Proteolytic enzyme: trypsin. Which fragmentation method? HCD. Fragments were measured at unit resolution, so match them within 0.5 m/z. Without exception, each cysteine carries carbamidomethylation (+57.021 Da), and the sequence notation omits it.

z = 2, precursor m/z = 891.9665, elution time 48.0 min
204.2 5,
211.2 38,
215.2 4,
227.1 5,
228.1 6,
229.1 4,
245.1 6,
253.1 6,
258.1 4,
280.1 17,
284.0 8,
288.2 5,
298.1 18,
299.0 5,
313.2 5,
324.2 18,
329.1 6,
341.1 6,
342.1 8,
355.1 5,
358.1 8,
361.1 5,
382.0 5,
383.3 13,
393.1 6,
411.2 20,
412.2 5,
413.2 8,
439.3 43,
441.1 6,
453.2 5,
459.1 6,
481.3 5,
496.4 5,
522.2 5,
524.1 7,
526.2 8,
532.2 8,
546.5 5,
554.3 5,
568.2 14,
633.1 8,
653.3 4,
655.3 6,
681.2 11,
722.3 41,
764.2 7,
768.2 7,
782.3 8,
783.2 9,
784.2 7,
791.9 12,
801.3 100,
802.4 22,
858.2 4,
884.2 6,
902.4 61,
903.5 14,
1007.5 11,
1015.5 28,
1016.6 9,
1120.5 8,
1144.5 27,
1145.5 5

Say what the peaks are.
361.1 y3+ +GER, 633.1 y6+ +SAN, 801.3 y8+ +PA, 902.4 y9+ +T, 1015.5 y10+ +L, 1144.5 y11+ +E, 791.9 y15++, 298.1 b3+ +LSP, 411.2 b4+ +L, 768.2 b7+ +LDE, 280.1 b3-H2O+, 393.1 b4-H2O+, 383.3 a4+, 496.4 a5+, 783.2 y8-H2O+ or y15-H2O++, 412.2 b4+ M+1, 802.4 y8+ M+1, 903.5 y9+ M+1, 1016.6 y10+ M+1, 1145.5 y11+ M+1

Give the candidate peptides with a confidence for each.
* LSPLLDELTPASANGER, probability 99%

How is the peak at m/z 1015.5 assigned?
The ion observed at m/z 1015.5 is y10+. It represents the last 10 residues (LTPASANGER), charge 1+.

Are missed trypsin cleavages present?
Missed sites: 0.